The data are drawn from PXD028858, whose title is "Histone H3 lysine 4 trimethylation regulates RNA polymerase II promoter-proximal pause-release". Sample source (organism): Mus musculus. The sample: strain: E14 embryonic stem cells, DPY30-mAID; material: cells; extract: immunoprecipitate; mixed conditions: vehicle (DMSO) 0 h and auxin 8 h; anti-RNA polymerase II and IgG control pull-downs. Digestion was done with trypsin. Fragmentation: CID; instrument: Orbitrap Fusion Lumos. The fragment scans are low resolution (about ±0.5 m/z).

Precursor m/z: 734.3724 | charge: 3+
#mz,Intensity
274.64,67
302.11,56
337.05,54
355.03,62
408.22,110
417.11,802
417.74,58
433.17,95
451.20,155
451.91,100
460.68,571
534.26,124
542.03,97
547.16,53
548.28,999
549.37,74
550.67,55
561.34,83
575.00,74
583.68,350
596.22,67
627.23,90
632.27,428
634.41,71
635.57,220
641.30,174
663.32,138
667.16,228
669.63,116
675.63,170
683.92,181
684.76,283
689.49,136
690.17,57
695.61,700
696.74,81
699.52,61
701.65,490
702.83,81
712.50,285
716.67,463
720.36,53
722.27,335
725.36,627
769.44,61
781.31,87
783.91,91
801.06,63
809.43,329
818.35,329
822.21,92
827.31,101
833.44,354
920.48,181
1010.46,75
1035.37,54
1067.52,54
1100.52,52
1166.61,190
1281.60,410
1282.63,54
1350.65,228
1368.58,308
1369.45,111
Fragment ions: 451.20: y1, 548.28: y2, 274.64: y2²⁺, 635.57: y3, 833.44: y5, 542.03: y7²⁺, 1368.58: b9, 783.91: b11²⁺, 433.17: y1-H2O, 1166.61: y8-H2O, 634.41: b3-H2O, 1100.52: b7-H2O, 550.67: b7-H2O²⁺, 460.68: y6²⁺ or b5²⁺, 632.27: b8-H2O²⁺ or y9-H2O²⁺, 641.30: y9²⁺ or b8²⁺, 684.76: b9²⁺ or b10-H3PO4²⁺, 818.35: b12-H2O²⁺ or y13-H3PO4²⁺, 827.31: b12²⁺ or b13-H3PO4²⁺, 920.48: y6 or b5, 1281.60: y9 or b8, 1350.65: y10-H3PO4 or b9-H2O, 701.65: prec-H3PO4³⁺, 549.37: y2+i, 1369.45: b9+i
Candidates: {"[+304.2071]-YSPTS[+79.9663]PTYSPTSPK[+304.2071]": 0.70, "[+304.2071]-YSPTSPT[+79.9663]YSPTSPK[+304.2071]": 0.15, "[+304.2071]-YSPTSPTY[+79.9663]SPTSPK[+304.2071]": 0.05}
The peaks do not settle the modification site.
Neutral mass: 2200.095 Da